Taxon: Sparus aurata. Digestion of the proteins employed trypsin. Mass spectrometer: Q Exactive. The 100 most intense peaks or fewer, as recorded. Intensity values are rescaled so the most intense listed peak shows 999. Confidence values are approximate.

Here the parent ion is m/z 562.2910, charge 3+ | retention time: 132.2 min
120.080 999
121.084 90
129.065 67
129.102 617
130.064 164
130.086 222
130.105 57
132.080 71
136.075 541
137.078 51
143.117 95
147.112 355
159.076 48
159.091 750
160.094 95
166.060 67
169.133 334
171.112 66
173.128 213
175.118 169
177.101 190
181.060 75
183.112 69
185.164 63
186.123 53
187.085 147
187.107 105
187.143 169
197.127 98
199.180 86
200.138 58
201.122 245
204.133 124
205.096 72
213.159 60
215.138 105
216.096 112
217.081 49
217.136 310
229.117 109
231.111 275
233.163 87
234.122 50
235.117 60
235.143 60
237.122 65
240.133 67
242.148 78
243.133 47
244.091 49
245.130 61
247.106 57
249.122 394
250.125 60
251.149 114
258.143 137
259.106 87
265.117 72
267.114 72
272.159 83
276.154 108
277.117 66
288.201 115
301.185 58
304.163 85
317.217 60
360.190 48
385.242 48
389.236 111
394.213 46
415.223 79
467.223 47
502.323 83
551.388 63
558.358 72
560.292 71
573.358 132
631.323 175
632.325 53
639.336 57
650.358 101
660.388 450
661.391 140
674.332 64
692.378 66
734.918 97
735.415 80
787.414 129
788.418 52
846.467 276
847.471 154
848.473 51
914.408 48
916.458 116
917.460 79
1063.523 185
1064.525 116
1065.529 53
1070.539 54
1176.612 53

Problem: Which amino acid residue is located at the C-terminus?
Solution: Arginine (R).

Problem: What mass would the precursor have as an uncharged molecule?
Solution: 1683.851 Da, the result of (m/z minus 1.00728) times 3.

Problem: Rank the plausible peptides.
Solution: IMYTIFEHTFQVR
Estimated probability: 0.99

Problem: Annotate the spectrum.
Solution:
| m/z | ion |
|---|---|
| 120.080 | imm(F) |
| 121.084 | imm(F) isotope |
| 136.075 | imm(Y) |
| 137.078 | imm(Y) isotope |
| 175.118 | y(1)+ |
| 217.136 | a(2)+ |
| 245.130 | b(2)+ |
| 394.213 | y(6)++ |
| 639.336 | y(10)++ |
| 650.358 | y(5)+ |
| 787.414 | y(6)+ |
| 788.418 | y(6)+ isotope |
| 916.458 | y(7)+ |
| 917.460 | y(7)+ isotope |
| 1063.523 | y(8)+ |
| 1064.525 | y(8)+ isotope |
| 1065.529 | y(8)+ 2nd isotope |
| 1176.612 | y(9)+ |

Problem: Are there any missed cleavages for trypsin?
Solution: No site was missed.

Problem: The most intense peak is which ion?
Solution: m/z 120.080 is imm(F): the immonium ion of phenylalanine.

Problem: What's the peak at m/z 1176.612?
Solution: Ion y(9)+ is the peak at m/z 1176.612: the last 9 residues (IFEHTFQVR), charge 1+.

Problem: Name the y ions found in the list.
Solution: y1, y5, y6, y7, y8, y9 and y10.